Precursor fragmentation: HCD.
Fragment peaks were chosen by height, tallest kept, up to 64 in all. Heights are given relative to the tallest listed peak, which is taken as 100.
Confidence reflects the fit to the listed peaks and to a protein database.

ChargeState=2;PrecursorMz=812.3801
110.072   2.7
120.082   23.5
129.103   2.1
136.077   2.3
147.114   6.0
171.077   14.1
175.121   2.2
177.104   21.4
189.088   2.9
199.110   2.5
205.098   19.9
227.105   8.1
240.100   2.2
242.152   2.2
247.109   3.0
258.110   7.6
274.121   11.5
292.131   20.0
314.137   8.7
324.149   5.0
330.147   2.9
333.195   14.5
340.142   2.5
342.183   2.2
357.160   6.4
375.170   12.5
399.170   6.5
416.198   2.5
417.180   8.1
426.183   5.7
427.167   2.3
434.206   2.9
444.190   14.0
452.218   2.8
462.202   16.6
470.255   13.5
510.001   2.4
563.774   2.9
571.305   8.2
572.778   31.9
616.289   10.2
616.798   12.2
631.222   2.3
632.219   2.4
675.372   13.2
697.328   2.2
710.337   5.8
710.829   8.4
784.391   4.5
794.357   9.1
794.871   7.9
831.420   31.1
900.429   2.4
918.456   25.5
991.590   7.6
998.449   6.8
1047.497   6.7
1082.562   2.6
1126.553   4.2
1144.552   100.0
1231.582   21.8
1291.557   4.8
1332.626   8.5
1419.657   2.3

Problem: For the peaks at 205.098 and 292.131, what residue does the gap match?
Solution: gap=87.033; residue=serine (S); residue mass=87.032

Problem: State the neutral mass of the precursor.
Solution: The calculation (m/z − 1.00728) × 2 returns 1622.746 Da.

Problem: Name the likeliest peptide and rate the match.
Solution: GFSTSPESPYTHWK - high

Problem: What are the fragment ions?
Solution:
m/z 110.07: imm H
m/z 120.08: imm F
m/z 129.10: y1-H2O
m/z 136.08: imm Y
m/z 147.11: y1
m/z 171.08: int. ST-H2O
m/z 177.10: a2
m/z 189.09: int. ST
m/z 199.11: int. PE-CO
m/z 205.10: b2
m/z 227.11: int. PE
m/z 274.12: b3-H2O
m/z 292.13: b3
m/z 314.14: int. SPE
m/z 324.15: int. HW
m/z 333.20: y2
m/z 375.17: b4-H2O
m/z 462.20: b5-H2O
m/z 470.26: y3
m/z 563.77: y9-H2O++
m/z 571.31: y4
m/z 572.78: y9++
m/z 616.29: y10++
m/z 710.34: y12++
m/z 831.42: y6
m/z 918.46: y7
m/z 1047.50: y8
m/z 1144.55: y9
m/z 1231.58: y10
m/z 1291.56: b12
m/z 1332.63: y11
m/z 1419.66: y12